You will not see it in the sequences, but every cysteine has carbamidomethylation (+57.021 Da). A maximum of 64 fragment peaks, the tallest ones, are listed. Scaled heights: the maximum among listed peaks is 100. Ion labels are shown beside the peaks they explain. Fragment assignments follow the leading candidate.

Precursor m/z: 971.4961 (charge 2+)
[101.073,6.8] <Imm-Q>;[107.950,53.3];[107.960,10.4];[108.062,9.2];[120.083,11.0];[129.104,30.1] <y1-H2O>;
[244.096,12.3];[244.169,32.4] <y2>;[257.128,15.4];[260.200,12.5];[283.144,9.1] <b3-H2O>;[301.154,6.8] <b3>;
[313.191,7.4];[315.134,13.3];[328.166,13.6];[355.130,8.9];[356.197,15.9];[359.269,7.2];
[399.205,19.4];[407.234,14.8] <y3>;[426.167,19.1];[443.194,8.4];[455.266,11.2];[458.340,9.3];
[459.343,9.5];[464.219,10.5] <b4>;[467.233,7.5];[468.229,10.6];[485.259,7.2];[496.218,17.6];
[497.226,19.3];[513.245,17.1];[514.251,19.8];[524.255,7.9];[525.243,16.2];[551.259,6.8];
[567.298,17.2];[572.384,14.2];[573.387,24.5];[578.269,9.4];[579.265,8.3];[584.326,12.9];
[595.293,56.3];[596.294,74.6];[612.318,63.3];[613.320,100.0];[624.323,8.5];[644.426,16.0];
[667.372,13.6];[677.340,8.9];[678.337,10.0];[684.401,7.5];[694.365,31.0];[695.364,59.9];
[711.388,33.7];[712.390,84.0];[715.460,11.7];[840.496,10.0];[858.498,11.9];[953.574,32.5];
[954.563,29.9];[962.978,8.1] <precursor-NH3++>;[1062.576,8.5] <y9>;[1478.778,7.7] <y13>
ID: DGKYSDTINTNVQVYPK
Probability: 90%
Modified residues: none; Precursor error: +15.3 ppm; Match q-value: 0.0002; Protein match: Peptidase (CNY62_04240, A0A1D2LLK9); Species: Brochothrix thermosphacta

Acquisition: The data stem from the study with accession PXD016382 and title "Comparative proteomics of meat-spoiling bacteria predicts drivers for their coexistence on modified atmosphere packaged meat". The sample: material: bacterial cells; medium: meat simulation medium; time: exponential growth phase. Enzyme: trypsin. Precursors were fragmented using HCD; instrument: Q Exactive HF-X.